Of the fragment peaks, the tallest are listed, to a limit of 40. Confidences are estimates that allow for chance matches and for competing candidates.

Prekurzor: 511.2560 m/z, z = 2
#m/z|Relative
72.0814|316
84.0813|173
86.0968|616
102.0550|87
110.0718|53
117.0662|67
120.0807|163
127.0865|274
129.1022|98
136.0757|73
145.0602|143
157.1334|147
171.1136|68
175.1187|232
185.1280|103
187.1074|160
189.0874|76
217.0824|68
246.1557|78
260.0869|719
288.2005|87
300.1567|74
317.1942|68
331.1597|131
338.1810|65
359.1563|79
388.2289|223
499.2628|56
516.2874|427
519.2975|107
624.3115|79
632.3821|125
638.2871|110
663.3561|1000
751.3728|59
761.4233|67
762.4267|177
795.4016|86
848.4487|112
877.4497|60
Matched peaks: 175.1187 = y1 +R; 246.1557 = y2 +A; 317.1942 = y3 +A; 388.2289 = y4 +A; 516.2874 = y5 +Q; 663.3561 = y6 +F; 762.4267 = y7 +V; 877.4497 = y8 +D; 145.0602 = b2 +SG; 260.0869 = b3 +D; 359.1563 = b4 +V; 499.2628 = y5-17; 117.0662 = a2; 331.1597 = a4; 72.0814 = Imm-V; 120.0807 = Imm-F
Top hit: SGDVFQAAAR
ID confidence: 99%
Monoisotopic mass: 1020.4989 Da | Mass error: -1.4 ppm | Matched intensity: 57% | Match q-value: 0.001 | Taxon: Pseudomonas aeruginosa | Precursor neutral mass: 1020.497 Da | Peptide ends: one end was not made by the enzyme | Stretches of unproven order: S1-G2

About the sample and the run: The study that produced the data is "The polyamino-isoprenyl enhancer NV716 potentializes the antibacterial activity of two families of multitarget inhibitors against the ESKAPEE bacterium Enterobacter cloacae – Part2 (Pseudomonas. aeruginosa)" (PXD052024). The sample comes from Pseudomonas aeruginosa BWHPSA046. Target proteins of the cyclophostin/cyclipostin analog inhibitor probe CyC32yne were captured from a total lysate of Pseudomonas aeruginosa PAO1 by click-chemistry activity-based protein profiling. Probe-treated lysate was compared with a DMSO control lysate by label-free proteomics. Experimental condition: strain: PAO1; material: total cell lysate; extract: streptavidin enrichment of desthiobiotin-clicked proteins. The sample was digested using trypsin. Acquisition instrument: Q Exactive Plus. Peaks come from MaxQuant's processed lists, in which most multiply charged fragments are given as 1+.